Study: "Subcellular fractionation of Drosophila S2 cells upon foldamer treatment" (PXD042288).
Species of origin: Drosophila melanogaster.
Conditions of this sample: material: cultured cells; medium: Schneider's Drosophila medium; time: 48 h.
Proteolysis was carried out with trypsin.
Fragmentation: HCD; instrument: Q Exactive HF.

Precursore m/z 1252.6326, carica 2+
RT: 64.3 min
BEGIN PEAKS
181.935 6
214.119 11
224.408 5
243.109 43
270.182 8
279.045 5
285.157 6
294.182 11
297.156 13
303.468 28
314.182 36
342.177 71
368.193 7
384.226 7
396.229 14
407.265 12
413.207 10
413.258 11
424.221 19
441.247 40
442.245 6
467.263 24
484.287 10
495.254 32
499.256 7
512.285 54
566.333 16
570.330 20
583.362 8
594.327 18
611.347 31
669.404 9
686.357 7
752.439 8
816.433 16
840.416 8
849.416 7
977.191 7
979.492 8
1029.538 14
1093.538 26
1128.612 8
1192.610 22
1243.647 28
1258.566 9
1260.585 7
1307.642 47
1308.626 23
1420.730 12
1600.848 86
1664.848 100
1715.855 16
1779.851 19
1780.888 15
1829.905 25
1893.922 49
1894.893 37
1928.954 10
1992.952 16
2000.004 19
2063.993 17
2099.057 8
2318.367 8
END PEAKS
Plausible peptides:
#1 GANVVAVNDPFIDVNYM(+15.99)VYLFK - 0.99
Modified residues: oxidation on M17 | Precursor error: +2.0 ppm | Share of listed intensity explained: 74% | Cleavages seen: 17 of 21 | Precursor neutral mass: 2503.251 Da | Residues whose order the peaks leave open: G1-N3, P10-F11, F21-K22
Fragment annotation: 294.182 [y2] | 407.265 [y3] | 570.330 [y4] | 669.404 [y5] | 816.433 [y6] | 979.492 [y7] | 1093.538 [y8] | 1192.610 [y9] | 1307.642 [y10] | 1420.730 [y11] | 1664.848 [y13] | 1779.851 [y14] | 1893.922 [y15] | 1992.952 [y16] | 2063.993 [y17] | 243.109 [b3] | 342.177 [b4] | 441.247 [b5] | 512.285 [b6] | 611.347 [b7] | 840.416 [b9] | 752.439 [y6-CH4SO] | 1029.538 [y8-CH4SO] | 1128.612 [y9-CH4SO] | 1600.848 [y13-CH4SO] | 1829.905 [y15-CH4SO] | 424.221 [b5-NH3] | 495.254 [b6-NH3] | 594.327 [b7-NH3] | 314.182 [a4] | 484.287 [a6] | 1243.647 [precursor-H2O^2] | 214.119 [int(NV)] | 270.182 [int(VVA)] | 285.157 [int(ANV)] | 384.226 [int(ANVV)]